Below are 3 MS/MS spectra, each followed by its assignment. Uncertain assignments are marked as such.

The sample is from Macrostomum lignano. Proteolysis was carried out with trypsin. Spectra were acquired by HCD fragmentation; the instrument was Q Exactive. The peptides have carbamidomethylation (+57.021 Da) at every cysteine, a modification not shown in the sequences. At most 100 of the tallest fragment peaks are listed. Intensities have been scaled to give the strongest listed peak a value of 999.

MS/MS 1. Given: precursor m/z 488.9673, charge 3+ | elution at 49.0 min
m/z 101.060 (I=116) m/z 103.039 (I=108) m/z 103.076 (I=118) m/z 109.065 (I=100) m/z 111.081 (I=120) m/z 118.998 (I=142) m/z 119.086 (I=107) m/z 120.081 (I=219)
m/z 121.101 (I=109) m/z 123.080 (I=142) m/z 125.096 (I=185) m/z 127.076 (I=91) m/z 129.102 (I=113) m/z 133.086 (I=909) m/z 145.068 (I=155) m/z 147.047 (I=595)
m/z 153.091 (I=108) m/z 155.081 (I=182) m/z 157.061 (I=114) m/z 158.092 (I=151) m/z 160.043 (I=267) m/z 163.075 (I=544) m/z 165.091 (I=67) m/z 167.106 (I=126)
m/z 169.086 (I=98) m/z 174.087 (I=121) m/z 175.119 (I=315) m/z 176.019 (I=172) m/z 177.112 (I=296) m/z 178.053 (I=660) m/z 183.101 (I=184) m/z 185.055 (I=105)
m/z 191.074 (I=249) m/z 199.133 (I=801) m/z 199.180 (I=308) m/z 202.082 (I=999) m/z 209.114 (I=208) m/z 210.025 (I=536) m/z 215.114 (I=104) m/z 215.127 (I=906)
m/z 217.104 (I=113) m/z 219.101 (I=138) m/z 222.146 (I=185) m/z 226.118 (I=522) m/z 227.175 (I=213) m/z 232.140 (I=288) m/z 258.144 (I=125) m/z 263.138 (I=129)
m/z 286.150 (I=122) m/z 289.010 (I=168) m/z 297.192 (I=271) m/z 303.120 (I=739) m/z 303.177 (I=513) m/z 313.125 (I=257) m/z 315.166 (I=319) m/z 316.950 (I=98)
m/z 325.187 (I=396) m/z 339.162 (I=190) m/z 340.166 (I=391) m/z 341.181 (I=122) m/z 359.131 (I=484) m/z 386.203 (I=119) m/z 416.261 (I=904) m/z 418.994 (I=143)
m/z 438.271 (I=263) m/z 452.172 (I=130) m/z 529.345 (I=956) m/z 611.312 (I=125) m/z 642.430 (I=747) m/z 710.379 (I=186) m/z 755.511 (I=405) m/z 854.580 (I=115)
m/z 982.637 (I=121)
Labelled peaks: 175.119 (y1 +R), 232.140 (y2 +G), 303.177 (y3 +A), 416.261 (y4 +L), 529.345 (y5 +L), 642.430 (y6 +I), 755.511 (y7 +L), 854.580 (y8 +V), 982.637 (y10 +GA), 202.082 (b2 +SN), 315.166 (b3 +L), 386.203 (b4 +A), 611.312 (b7 +PGA), 710.379 (b8 +V), 158.092 (y1-NH3), 215.114 (y2-NH3), 286.150 (y3-NH3), 185.055 (b2-NH3), 174.087 (a2), 226.118 (APG internal), 325.187 (PGAV internal), 438.271 (PGAVL internal)
ID: SNLAPGAVLILLAGR [99%]
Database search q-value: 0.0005
Measured neutral mass: 1463.880 Da

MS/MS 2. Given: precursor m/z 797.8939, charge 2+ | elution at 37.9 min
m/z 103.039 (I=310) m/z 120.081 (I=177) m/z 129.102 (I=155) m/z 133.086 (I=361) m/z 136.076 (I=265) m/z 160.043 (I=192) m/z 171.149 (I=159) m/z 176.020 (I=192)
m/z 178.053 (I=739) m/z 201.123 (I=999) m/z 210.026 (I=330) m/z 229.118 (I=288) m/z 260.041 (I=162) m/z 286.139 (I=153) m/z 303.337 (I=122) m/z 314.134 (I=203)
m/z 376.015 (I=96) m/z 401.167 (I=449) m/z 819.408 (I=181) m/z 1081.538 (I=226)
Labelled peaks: 819.408 (y7), 1081.538 (y9 +YV), 229.118 (b2 +DI), 401.167 (b4 +DG), 129.102 (y1-H2O), 201.123 (a2), 286.139 (IDG internal), 136.076 (Imm-Y)
ID: DIDGIYVSEDELVK [90%]
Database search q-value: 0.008
Measured neutral mass: 1593.773 Da

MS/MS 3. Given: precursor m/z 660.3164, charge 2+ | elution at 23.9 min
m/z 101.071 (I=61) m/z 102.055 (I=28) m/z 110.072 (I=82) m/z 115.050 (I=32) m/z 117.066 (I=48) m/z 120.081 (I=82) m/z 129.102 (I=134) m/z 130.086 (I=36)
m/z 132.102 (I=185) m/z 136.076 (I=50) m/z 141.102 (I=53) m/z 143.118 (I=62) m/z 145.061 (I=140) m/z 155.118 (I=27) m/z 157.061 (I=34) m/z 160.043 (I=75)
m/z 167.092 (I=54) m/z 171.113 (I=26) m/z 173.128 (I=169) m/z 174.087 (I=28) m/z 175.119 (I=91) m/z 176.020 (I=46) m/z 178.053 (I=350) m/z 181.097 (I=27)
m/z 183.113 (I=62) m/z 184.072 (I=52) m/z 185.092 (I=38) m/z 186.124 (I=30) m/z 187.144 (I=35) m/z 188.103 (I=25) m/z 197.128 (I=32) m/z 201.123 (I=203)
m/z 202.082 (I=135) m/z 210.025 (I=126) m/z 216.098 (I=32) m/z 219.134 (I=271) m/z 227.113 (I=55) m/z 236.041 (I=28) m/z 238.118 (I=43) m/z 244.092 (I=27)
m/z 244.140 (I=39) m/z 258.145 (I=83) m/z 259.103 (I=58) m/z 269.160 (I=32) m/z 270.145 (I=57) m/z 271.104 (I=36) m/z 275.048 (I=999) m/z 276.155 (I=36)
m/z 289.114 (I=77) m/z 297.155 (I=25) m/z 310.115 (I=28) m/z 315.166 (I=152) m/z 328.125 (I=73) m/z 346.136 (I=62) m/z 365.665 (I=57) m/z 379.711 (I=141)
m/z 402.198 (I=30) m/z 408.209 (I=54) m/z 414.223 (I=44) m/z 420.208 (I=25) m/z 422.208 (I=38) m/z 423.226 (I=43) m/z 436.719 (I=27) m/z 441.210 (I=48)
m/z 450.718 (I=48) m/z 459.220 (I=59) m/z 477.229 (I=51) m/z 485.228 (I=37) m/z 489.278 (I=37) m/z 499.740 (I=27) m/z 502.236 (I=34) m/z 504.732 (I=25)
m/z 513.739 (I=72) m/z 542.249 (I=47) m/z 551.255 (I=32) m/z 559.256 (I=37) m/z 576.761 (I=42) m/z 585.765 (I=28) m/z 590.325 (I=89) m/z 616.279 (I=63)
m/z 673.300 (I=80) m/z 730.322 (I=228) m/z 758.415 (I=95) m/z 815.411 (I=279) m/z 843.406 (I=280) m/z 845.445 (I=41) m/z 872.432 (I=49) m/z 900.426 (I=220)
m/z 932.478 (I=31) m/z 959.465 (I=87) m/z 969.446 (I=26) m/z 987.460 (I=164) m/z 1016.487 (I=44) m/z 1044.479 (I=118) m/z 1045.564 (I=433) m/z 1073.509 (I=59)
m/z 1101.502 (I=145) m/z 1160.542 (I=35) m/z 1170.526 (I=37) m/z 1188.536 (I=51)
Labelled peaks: 420.208 (y4), 477.229 (y5 +G), 502.236 (b6), 559.256 (b7 +G), 616.279 (b8 +G), 673.300 (b9 +G), 730.322 (b10 +G), 365.665 (b10^2), 843.406 (b11 +I), 422.208 (b11^2), 900.426 (b12 +G), 450.718 (b12^2), 129.102 (y1-H2O), 130.086 (y1-NH3), 201.123 (y2-NH3), 402.198 (y4-H2O), 459.220 (y5-H2O), 157.061 (b2-H2O), 815.411 (a11), 872.432 (a12)
ID: SSGRGGGGGGIGDSAK [80%]
Measured neutral mass: 1318.618 Da